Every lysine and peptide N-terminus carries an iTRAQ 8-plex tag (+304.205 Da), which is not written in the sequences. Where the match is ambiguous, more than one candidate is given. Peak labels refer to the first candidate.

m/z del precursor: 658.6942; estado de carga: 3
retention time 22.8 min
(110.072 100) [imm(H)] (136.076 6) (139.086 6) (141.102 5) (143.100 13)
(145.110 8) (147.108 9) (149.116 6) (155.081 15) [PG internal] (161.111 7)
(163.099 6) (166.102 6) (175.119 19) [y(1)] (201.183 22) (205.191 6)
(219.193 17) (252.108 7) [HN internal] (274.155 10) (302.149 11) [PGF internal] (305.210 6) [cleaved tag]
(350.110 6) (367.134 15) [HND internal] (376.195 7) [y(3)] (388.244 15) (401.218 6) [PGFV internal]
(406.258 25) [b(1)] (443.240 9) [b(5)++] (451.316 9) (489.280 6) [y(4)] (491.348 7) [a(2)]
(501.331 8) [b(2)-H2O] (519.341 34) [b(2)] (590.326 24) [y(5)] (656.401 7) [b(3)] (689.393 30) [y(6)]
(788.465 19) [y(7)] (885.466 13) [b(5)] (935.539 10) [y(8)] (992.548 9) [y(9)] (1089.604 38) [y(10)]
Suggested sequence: TIHNDPGFVVTLSNR - very strong
Formula: C80[13C]7H140N25[15N]O26
Calculated mass: 1973.0637 Da
Bond coverage: 12 of 14
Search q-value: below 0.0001
Order taken from the database: N4-D5, S13-N14

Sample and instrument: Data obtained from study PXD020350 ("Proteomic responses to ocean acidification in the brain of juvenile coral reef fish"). The sample was sourced from Acanthochromis polyacanthus. Sample details: material: whole brain; time: juvenile, 5 weeks old; extract: protein, tryptic peptides, SCX fractionated; mixed channels: control and elevated CO2 (short-term, long-term, inter-generational) for sensitive and tolerant parental phenotypes. Digestion protease: trypsin. MS used: Q Exactive HF.